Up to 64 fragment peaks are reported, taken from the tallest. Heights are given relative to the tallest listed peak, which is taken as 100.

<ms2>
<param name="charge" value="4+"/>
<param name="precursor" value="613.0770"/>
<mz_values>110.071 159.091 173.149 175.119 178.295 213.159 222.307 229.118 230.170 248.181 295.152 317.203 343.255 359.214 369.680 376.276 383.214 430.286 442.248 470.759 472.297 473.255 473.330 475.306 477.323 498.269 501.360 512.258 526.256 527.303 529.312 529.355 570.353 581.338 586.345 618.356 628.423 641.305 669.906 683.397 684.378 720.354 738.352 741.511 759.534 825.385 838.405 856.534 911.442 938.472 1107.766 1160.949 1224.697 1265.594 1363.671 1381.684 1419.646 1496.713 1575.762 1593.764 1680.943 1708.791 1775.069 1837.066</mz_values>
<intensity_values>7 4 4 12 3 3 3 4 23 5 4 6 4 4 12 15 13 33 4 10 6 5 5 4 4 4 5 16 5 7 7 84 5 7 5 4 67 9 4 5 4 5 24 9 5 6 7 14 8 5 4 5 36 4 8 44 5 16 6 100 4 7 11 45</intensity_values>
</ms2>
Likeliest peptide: (+229.16)-SIVVIDPDTGRELSPEEAHR
Est. probability: 99%
Could also be: none in contention
Cleavages seen: 15 of 19; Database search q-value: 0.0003; Measured neutral mass: 2448.279 Da; Residues the ladder does not order: T9-E12, A18-H19
Peak assignments:
110.071: imm H
175.119: y1
213.159: internal IV
229.118: internal ID
230.170: tag ion
295.152: y2-NH3
317.203: b1
369.680: y6 2+
383.214: y3
430.286: b2
501.360: a3
512.258: y4
529.355: b3
628.423: b4
641.305: y5
738.352: y6
741.511: b5
825.385: y7
856.534: b6
911.442: y16 2+
938.472: y8
1363.671: y12-H2O
1381.684: y12
1496.713: y13
1575.762: y14-H2O
1593.764: y14
1708.791: y15

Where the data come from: Derived from Canis lupus familiaris. Sample details: strain: MDCK-II. Digestion was done with trypsin. The instrument used was Orbitrap Fusion Lumos.